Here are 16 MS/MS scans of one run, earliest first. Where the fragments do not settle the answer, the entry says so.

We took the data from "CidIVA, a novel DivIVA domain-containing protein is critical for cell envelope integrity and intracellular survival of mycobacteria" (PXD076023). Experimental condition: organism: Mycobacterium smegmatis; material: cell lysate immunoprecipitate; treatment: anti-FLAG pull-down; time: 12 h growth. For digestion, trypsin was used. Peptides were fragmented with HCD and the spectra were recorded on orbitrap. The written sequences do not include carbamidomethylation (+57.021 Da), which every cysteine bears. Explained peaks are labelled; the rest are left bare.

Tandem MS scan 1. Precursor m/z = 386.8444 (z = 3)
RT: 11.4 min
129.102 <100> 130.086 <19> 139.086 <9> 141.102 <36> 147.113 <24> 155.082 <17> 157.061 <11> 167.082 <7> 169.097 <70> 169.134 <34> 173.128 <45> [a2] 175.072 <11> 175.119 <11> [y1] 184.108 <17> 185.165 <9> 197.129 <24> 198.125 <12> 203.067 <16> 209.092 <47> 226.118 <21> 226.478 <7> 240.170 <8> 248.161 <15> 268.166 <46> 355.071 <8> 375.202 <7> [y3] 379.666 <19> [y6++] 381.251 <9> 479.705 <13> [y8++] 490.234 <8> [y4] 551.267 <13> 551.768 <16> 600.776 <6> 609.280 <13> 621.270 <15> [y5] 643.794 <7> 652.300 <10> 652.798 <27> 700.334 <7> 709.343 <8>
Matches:
1. SLAEHMDAER, 0.90

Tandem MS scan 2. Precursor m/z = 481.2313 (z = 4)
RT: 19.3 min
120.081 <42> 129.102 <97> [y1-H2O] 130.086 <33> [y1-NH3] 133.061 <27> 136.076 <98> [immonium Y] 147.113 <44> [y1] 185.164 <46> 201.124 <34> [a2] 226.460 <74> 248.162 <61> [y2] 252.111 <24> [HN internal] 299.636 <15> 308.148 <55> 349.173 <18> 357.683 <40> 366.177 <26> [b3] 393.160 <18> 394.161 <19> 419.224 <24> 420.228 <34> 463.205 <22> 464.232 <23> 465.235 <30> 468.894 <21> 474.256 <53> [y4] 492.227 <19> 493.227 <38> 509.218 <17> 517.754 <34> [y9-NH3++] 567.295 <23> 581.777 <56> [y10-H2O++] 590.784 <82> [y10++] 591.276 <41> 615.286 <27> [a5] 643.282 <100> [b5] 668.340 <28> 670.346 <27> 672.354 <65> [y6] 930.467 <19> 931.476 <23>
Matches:
1. DIHNYVEQNHPTPETK, 0.90

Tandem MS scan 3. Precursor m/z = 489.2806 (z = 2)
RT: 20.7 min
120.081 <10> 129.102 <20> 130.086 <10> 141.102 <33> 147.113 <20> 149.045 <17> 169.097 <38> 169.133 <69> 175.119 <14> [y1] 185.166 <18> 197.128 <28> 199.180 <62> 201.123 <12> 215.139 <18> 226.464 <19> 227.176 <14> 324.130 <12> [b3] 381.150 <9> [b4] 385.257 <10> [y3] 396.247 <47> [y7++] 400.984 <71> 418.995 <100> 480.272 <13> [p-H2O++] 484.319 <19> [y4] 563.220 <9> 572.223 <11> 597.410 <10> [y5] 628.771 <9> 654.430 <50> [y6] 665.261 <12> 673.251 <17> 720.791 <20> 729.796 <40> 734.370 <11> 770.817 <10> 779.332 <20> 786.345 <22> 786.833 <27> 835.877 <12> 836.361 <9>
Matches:
1. ADHGLVLPR, 0.99

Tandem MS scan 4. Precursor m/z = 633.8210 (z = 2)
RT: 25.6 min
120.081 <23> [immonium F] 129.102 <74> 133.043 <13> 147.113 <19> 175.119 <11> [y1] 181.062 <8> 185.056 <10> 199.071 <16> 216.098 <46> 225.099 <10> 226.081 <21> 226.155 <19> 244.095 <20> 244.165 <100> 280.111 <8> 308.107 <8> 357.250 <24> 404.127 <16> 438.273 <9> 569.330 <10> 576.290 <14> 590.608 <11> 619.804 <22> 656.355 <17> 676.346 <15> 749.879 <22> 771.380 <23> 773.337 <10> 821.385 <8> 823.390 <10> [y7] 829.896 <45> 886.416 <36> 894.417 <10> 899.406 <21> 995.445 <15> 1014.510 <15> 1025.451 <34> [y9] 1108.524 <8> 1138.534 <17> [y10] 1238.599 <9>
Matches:
1. KLSDGDFTLDR, 0.90
Looks chimeric with: NECFLSHKDDSPDLPK (3+, m/z 634.63): y1 147.113, b2 244.095, y2 244.165, y3 357.250, b3 404.127, y5 569.330, y8 886.416, y9 1014.510, y11 1238.599

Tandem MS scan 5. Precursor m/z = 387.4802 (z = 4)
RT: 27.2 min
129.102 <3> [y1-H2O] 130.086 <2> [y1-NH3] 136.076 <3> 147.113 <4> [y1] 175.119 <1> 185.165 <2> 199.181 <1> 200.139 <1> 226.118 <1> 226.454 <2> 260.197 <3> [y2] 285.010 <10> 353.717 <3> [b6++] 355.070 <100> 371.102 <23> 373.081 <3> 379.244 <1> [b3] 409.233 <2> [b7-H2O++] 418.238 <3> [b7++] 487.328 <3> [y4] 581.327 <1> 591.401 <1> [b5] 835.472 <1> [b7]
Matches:
1. LKHLVDEPQNLIK, 0.90

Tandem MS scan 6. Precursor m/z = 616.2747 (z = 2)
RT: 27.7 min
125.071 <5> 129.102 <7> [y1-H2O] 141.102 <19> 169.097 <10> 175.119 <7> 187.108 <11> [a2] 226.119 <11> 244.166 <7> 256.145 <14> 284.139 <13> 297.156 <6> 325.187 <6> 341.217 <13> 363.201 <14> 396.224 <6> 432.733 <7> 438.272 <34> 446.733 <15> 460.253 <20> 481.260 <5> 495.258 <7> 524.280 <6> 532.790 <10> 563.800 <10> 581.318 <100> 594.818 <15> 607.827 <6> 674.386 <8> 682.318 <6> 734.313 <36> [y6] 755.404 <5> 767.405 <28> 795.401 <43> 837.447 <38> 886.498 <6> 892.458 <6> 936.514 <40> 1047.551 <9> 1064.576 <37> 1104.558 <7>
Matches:
1. DVPWPCNDTK, 0.60

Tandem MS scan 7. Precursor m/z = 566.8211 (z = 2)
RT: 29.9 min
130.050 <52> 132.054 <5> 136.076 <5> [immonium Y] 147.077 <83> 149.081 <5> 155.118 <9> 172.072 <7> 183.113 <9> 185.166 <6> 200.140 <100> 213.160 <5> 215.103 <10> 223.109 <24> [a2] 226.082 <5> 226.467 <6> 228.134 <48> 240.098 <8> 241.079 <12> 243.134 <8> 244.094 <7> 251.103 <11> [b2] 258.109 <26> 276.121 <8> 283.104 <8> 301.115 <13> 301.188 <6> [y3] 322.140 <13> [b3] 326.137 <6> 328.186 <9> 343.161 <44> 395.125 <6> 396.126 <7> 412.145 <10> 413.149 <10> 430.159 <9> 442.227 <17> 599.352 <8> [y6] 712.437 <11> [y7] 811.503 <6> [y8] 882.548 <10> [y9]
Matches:
1. SYAVLAVQGPK, 0.90

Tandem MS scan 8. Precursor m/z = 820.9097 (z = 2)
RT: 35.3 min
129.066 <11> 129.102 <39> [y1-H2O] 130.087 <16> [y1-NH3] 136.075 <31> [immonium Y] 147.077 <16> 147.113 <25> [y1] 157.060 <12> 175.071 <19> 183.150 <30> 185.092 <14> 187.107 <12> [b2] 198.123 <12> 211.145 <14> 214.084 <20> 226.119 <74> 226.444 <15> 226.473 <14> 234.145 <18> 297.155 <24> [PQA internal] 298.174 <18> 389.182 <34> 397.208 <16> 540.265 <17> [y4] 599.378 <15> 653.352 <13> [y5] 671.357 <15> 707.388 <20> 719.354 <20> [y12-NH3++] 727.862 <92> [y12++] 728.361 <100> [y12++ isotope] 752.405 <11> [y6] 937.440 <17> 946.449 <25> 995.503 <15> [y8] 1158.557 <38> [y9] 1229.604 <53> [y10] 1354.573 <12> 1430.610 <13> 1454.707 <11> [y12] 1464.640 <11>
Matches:
1. VSPQAYNEVIETYK, 0.99

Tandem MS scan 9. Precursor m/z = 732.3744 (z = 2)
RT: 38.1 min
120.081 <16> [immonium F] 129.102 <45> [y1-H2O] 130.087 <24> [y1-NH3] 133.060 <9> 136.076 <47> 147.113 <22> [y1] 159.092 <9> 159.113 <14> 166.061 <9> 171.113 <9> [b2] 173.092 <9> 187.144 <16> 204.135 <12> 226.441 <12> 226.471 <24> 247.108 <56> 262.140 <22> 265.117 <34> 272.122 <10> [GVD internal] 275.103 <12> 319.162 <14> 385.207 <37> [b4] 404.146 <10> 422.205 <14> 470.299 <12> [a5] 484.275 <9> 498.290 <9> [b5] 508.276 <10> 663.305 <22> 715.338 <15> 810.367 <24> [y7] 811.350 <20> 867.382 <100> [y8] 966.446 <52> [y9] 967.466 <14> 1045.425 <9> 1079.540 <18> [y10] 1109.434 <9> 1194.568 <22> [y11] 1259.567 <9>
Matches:
1. LGVDLVGGDQSFEK, 0.99

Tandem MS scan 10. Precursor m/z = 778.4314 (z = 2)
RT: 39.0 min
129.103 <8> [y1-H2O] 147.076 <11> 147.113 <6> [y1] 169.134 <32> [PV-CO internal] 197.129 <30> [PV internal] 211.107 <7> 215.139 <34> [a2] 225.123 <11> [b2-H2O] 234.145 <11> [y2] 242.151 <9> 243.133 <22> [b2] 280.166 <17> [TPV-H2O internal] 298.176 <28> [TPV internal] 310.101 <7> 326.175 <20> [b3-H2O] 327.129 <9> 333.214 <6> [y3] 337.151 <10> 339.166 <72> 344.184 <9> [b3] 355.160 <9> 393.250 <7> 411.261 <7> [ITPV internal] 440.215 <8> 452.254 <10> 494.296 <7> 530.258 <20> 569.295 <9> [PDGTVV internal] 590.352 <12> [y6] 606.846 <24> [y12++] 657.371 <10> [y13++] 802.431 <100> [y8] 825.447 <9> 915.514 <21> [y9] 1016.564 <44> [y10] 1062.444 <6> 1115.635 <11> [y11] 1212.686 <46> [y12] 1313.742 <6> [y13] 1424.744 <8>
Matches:
1. EITPVTLPDGTVVSK, 0.99

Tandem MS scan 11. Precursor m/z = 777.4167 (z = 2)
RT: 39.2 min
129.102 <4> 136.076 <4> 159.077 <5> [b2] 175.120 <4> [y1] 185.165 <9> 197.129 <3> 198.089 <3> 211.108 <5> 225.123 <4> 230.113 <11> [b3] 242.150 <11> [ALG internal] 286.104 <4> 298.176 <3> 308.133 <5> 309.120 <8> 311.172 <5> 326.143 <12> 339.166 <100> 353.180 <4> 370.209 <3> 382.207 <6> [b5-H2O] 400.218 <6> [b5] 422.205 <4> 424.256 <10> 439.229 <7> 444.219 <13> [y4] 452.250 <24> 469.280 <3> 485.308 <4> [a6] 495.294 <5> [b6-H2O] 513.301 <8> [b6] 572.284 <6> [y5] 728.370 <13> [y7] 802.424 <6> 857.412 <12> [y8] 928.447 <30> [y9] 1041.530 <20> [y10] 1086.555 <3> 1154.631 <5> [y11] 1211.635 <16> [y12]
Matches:
1. SAALGLIAEGVQPGDR, 0.99

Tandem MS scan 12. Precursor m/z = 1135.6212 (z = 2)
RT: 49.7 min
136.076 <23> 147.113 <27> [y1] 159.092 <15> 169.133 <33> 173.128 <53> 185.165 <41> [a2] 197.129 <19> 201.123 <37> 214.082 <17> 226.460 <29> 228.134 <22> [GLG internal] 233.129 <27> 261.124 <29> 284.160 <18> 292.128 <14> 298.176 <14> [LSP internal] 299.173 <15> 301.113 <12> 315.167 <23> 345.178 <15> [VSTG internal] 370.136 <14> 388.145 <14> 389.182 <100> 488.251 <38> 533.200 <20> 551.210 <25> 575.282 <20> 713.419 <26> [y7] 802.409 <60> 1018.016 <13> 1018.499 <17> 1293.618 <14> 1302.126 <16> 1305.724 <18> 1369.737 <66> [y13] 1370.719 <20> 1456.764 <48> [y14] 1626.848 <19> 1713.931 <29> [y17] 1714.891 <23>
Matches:
1. IVSTGVSGLSPEIM[+15.9949]GLGPIEAVK, 0.90

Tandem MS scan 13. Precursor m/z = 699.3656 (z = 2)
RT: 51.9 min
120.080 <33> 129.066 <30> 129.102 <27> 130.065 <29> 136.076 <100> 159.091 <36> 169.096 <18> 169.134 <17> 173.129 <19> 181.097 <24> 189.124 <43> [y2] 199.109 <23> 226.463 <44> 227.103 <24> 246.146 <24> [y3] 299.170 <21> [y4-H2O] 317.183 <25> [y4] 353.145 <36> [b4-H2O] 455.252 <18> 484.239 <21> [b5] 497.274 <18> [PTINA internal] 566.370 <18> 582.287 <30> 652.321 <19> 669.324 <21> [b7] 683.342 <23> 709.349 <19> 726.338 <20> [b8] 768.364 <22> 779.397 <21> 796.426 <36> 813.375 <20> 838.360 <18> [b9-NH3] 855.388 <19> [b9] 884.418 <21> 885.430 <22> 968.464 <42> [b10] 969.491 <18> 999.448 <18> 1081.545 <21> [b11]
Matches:
1. GDPTINAGELLAGAV, 0.99

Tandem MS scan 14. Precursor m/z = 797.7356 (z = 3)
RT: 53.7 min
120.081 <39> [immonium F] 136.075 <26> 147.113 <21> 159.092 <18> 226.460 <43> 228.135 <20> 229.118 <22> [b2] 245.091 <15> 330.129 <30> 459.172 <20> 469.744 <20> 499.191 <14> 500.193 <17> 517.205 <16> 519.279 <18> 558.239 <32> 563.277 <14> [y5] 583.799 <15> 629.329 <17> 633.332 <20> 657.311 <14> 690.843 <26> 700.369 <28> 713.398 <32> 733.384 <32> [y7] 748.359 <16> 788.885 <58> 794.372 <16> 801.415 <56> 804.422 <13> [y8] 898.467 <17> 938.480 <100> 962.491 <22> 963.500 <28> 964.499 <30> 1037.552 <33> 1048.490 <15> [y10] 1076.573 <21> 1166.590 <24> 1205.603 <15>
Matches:
1. VELPELVEVTSFDEAGLADTTR, 0.60

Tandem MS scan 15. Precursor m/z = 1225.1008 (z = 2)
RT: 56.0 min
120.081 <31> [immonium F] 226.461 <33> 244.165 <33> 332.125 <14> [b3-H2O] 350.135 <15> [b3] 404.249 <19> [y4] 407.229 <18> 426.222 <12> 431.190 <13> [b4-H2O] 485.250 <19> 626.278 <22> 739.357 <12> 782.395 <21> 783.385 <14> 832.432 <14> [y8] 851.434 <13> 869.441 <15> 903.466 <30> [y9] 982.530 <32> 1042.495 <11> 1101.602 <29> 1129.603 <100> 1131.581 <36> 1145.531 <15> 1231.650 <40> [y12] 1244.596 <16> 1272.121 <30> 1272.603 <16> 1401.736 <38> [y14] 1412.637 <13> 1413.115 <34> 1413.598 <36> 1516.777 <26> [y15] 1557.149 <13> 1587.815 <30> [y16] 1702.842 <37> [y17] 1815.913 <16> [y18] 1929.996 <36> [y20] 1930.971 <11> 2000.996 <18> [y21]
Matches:
1. FDSVAGGLDADGLTNLADELASVAK, 0.90

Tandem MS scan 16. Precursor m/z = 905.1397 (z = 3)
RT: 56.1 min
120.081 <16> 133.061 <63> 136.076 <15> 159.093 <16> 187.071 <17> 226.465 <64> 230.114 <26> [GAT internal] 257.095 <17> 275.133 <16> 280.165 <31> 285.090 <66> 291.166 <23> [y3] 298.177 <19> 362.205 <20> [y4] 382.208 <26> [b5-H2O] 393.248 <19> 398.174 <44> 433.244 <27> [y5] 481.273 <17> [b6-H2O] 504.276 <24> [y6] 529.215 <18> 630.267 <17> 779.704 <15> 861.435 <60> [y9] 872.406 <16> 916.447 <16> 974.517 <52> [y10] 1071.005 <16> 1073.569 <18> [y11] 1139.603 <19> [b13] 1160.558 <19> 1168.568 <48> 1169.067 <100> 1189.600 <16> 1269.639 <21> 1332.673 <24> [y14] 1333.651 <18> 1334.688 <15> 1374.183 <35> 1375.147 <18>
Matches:
1. AGATVVVNDIAGALEGSDVLDEIAAAGSK, 0.90